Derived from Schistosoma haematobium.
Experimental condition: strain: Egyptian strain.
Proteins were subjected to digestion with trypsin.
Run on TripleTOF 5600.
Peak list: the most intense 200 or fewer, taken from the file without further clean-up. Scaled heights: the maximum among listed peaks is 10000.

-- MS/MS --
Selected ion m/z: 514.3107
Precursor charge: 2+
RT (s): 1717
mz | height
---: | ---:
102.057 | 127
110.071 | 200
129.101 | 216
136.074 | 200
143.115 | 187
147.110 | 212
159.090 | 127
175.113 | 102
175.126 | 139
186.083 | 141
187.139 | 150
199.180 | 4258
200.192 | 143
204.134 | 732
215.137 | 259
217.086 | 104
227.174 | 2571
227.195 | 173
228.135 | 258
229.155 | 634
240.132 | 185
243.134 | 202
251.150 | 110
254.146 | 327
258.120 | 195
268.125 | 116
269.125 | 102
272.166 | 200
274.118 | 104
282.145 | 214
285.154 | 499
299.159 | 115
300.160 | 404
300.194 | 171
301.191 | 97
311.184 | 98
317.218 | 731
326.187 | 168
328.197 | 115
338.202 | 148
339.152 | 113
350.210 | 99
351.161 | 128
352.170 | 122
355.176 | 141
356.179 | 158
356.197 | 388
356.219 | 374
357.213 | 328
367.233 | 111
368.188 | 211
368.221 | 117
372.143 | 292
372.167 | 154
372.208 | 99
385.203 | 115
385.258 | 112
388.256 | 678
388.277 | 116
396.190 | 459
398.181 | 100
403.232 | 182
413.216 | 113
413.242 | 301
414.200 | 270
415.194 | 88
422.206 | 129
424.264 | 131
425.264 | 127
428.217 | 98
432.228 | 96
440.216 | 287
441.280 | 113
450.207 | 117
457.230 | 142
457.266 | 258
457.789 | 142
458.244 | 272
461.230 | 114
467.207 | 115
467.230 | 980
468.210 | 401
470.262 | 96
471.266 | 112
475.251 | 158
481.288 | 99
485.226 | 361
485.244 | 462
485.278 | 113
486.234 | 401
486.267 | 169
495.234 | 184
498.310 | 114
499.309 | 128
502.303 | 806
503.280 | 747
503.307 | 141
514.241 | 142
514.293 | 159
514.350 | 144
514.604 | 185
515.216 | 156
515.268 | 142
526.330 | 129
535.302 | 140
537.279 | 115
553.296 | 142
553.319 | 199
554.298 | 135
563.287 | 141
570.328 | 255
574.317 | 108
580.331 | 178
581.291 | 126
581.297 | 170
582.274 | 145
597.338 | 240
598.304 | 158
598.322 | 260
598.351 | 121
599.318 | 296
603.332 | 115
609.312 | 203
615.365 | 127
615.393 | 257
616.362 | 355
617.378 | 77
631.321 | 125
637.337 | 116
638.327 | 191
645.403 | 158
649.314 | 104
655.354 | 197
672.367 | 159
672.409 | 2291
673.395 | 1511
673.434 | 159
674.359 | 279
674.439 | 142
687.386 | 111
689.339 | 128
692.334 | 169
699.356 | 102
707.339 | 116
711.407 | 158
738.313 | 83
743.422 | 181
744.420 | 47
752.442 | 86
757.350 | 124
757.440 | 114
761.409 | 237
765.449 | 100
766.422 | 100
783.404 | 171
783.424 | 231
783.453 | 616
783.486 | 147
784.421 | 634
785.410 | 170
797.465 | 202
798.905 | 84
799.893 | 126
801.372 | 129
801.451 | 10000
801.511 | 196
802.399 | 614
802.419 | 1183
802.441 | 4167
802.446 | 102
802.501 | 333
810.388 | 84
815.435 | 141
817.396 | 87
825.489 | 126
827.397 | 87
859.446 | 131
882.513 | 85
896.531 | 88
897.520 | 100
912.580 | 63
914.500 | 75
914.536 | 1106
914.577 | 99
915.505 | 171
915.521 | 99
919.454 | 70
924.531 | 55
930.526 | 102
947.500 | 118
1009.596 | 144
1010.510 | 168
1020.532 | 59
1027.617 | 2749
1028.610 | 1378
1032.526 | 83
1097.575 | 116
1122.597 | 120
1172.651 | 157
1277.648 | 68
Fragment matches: 204.134 y2+; 317.218 y3+; 388.256 y4+; 502.303 y5+; 615.393 y6+; 672.409 y7+; 801.451 y8+; 914.536 y9+; 227.174 b2+; 356.219 b3+; 413.242 b4+; 526.330 b5+; 711.407 b7+; 300.194 y3-NH3+; 485.278 y5-NH3+; 598.351 y6-NH3+; 328.197 y7-NH3++; 783.424 y8-H2O+; 784.421 y8-NH3+; 896.531 y9-H2O+; 897.520 y9-NH3+; 338.202 b3-H2O+; 199.180 a2+; 1027.617 precursor+; 228.135 int. IN; 243.134 int. IE; 356.197 int. GINA; 414.200 int. EGIN; 102.057 immonium E; 503.307 y5+ isotope
Best match: LIEGINAIGK - confident, 99%
Modifications: none
Theoretical neutral mass: 1026.6073 Da
Precursor mass error: -0.5 ppm
Share of listed intensity explained: 45%
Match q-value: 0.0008
Observed mass: 1026.607 Da